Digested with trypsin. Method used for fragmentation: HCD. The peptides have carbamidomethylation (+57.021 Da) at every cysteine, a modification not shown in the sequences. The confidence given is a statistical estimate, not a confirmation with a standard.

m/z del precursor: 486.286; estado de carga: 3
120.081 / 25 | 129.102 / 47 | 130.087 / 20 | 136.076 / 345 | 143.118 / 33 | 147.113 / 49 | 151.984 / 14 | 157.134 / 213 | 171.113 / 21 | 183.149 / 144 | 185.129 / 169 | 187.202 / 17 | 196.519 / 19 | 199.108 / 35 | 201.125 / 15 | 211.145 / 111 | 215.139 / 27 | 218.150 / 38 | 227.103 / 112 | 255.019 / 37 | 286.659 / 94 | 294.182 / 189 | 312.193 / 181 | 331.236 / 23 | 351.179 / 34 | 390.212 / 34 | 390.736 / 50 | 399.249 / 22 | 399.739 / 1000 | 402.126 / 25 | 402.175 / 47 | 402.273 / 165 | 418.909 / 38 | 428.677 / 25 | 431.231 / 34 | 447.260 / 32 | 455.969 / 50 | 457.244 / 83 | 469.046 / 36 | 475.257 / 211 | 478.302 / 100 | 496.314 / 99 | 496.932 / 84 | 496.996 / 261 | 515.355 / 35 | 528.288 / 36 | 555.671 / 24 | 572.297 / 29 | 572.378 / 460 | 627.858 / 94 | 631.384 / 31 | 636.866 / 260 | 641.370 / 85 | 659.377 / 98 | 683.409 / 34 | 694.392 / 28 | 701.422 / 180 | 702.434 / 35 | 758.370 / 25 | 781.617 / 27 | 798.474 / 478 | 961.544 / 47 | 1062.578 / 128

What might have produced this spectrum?
#1 LAPITYPQ(deam)GLALAK - 0.99

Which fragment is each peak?
y1-H2O+ (129.102), y1-NH3+ (130.087), immonium Y (136.076), int. GL-CO (143.118), y1+ (147.113), a2+ (157.134), int. GL (171.113), int. PI-CO (183.149), b2+ (185.129), int. PQ(deam)-CO (199.108), y2-NH3+ (201.125), int. PI (211.145), int. IT (215.139), y2+ (218.150), int. PQ(deam) (227.103), int. PIT-H2O (294.182), int. PIT (312.193), y3+ (331.236), y8++ (399.739), y4+ (402.273), int. PITY (475.257), b5-H2O+ (478.302), b5+ (496.314), y5+ (515.355), y6+ (572.378), y12-H2O++ (627.858), a6+ (631.384), y12++ (636.866), b6-H2O+ (641.370), b6+ (659.377), y7+ (701.422), y8+ (798.474), y9+ (961.544), y10+ (1062.578)

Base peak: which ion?
m/z 399.739 = y8++; the last 8 residues (PQGLALAK), charge 2+.